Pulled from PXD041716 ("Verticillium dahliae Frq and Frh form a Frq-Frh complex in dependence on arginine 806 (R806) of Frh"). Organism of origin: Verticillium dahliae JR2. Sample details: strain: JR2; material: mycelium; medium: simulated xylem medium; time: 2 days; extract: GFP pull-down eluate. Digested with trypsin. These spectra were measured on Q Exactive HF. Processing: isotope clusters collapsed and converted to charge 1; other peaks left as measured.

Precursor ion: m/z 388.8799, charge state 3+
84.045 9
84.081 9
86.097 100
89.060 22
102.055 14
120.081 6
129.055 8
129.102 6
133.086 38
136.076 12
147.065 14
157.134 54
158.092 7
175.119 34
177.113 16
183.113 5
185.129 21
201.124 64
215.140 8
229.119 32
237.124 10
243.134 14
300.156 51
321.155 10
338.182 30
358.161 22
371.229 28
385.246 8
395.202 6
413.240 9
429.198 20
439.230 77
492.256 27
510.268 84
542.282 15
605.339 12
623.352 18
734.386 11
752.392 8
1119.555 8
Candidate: ALDLEIATYR, probability 70%; or ALDIEIATYR, probability 30%
Leucine and isoleucine cannot be told apart here.
Peak identities, taking the likeliest candidate: imm. L/I = 86.097, y(4) = 510.268, y(3) = 439.230, LD-28 internal = 201.124, a(2) = 157.134, b(3) = 300.156, y(1) = 175.119, LD internal = 229.119, y(2) = 338.182, y(4)-18 = 492.256, DLE internal = 358.161, b(2) = 185.129, y(5) = 623.352, b(5) = 542.282, imm. E = 102.055, LE internal = 243.134, imm. Y = 136.076, y(5)-18 = 605.339, y(6)-18 = 734.386, y(2)-17 = 321.155, imm. E-18 = 84.045, b(4) = 413.240, LE-28 internal = 215.140, y(6) = 752.392, a(4) = 385.246, y(1)-17 = 158.092